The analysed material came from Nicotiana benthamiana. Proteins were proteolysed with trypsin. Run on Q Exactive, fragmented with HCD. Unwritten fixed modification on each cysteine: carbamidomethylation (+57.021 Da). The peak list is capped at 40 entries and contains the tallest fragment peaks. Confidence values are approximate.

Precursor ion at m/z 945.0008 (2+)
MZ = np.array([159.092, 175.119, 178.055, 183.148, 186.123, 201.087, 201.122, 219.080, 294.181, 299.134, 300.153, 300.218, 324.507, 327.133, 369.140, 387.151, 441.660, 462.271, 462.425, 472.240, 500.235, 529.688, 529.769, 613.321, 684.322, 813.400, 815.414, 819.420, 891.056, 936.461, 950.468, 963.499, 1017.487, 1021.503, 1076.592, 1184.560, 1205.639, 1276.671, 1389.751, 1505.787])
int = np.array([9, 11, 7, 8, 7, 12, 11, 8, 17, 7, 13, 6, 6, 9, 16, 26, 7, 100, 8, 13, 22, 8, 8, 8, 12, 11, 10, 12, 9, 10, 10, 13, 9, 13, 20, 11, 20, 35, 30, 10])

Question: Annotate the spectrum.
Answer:
- y2 +FK, 294.181
- y4 +PA, 462.271
- y9, 963.499
- y10 +I, 1076.592
- y11 +E, 1205.639
- y12 +A, 1276.671
- y13 +I, 1389.751
- b2 +EA, 201.087
- b4 +AD, 387.151
- b5 +I, 500.235
- b6 +I, 613.321
- b8 +AE, 813.400
- b4-H2O, 369.140
- a5, 472.240
- internal-IS, 201.122
- internal-ADI, 300.153

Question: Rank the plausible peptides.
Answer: EAADIIAEISDSVIPAFK, 99%